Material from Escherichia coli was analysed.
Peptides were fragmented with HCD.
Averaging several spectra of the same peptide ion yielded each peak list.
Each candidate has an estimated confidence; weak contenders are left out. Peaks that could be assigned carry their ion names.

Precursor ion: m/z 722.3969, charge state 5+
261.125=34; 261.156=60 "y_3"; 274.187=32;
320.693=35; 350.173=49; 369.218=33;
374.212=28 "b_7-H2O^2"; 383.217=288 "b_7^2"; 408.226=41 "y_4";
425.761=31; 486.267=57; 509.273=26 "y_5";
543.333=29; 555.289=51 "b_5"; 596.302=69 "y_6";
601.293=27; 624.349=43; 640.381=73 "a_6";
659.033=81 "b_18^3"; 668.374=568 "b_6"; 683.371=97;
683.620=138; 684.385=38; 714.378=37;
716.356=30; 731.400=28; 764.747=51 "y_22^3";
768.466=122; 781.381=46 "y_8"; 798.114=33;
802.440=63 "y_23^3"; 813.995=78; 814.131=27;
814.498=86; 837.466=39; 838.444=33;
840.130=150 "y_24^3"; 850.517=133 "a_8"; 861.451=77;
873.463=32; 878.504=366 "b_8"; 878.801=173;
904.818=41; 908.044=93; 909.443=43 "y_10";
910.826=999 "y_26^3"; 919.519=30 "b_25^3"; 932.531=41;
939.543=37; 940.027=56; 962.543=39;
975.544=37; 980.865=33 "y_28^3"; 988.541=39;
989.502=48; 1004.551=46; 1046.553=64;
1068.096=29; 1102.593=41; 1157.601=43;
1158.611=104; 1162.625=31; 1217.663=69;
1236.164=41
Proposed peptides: {"AERPTLPIPDLLTTDARNRIQLTIGAGQSTFGGK": "probable"}